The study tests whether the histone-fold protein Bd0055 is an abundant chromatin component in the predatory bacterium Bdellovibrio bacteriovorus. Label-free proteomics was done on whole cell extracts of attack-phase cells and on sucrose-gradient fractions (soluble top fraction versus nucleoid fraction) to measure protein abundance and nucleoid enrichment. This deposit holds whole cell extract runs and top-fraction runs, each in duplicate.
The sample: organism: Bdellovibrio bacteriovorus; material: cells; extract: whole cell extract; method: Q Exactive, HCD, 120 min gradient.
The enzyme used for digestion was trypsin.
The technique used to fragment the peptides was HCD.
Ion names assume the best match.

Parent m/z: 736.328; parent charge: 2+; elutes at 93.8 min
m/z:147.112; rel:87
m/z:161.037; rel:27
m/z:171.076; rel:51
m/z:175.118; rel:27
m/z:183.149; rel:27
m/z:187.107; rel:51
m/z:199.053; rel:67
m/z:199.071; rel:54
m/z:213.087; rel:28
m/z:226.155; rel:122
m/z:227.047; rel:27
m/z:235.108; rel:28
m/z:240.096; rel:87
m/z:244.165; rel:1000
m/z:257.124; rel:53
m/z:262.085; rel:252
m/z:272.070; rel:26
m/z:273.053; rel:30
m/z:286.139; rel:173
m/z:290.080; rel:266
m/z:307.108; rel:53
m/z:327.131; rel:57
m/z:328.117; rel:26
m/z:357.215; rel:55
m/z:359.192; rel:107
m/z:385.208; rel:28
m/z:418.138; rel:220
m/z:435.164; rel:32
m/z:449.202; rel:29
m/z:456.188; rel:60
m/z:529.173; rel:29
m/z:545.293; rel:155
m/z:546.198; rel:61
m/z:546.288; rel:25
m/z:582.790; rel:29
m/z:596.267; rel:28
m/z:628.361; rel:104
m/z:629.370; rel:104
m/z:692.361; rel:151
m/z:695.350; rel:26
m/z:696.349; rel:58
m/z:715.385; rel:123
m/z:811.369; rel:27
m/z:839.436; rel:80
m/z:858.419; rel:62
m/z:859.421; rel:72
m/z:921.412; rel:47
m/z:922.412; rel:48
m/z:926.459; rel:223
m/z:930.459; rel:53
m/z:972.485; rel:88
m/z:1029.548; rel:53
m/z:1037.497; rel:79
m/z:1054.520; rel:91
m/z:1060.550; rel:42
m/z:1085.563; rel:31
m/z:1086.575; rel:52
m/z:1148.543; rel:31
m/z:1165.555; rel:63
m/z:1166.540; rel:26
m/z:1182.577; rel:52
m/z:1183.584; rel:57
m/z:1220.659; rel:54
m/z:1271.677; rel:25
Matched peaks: 147.11 is y1 | 244.17 is y2 | 359.19 is y3 | 545.29 is y5 | 692.36 is y6 | 839.44 is y7 | 926.46 is y8 | 1054.52 is y9 | 1182.58 is y10 | 290.08 is b2 | 418.14 is b3 | 546.20 is b4 | 226.16 is y2-18 | 1037.50 is y9-17 | 1165.56 is y10-17 | 582.79 is y10-18(2+) | 272.07 is b2-18 | 529.17 is b4-17 | 262.09 is a2 | 187.11 is int. SV | 213.09 is int. DP | 235.11 is int. SF | 257.12 is int. QQ | 449.20 is int. FSVD | 1183.58 is y10+i
What it could be:
* C[Carbamidomethyl]EQQSFFSVDPK (99%)
Modifications: carbamidomethylation on C1 | Chemical formula: C64H94N16O22S | Theoretical neutral mass: 1470.6449 Da | Matched intensity: 62% | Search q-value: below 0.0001 | Taxon: Bdellovibrio bacteriovorus | Stretches of unproven order: C1-E2, S8-V9